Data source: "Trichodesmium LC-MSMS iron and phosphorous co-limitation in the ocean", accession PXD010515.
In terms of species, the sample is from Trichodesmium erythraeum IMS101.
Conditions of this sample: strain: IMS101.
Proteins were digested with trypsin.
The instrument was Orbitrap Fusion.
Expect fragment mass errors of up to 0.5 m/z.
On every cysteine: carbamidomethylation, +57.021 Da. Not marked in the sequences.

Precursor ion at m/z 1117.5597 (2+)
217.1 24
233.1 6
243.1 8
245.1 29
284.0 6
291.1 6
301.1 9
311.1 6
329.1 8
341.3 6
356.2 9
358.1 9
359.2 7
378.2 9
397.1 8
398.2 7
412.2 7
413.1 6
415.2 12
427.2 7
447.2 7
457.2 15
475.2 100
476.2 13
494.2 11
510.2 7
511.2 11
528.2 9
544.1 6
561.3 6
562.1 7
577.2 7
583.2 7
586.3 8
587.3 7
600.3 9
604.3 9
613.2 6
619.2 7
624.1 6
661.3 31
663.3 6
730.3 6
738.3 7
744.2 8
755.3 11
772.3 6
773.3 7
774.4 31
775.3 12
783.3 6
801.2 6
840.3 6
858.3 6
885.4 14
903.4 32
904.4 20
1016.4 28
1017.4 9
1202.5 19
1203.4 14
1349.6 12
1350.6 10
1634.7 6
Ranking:
* MLINQGDIFWIELGEPSGSK (high, 99%)
Mods: none; Monoisotopic mass: 2233.1089 Da; Precursor mass error: -1.8 ppm; Matched intensity: 66%; Cleavages seen: 14 of 19; From protein: mRNA interferase (Tery_0630, Q118K2); Species: Trichodesmium erythraeum; Measured neutral mass: 2233.105 Da
Fragment annotation:
| m/z | ion |
|---|---|
| 217.1 | a(2) or y(2)-NH3 |
| 245.1 | b(2) |
| 291.1 | y(3) |
| 358.1 | b(3) |
| 378.2 | y(4) |
| 457.2 | y(5)-H2O |
| 475.2 | y(5) |
| 476.2 | y(5) M+1 |
| 583.2 | b(5)-NH3 |
| 586.3 | y(6)-H2O |
| 600.3 | b(5) |
| 604.3 | y(6) |
| 661.3 | y(7) |
| 744.2 | a(7) |
| 755.3 | b(7)-NH3 |
| 772.3 | b(7) |
| 774.4 | y(8) |
| 775.3 | y(8) M+1 |
| 885.4 | b(8) or y(9)-H2O |
| 903.4 | y(9) |
| 904.4 | y(9) M+1 |
| 1016.4 | y(10) |
| 1017.4 | y(10) M+1 |
| 1202.5 | y(11) |
| 1203.4 | y(11) M+1 |
| 1349.6 | y(12) |
| 1350.6 | y(12) M+1 |
| 1634.7 | y(15) |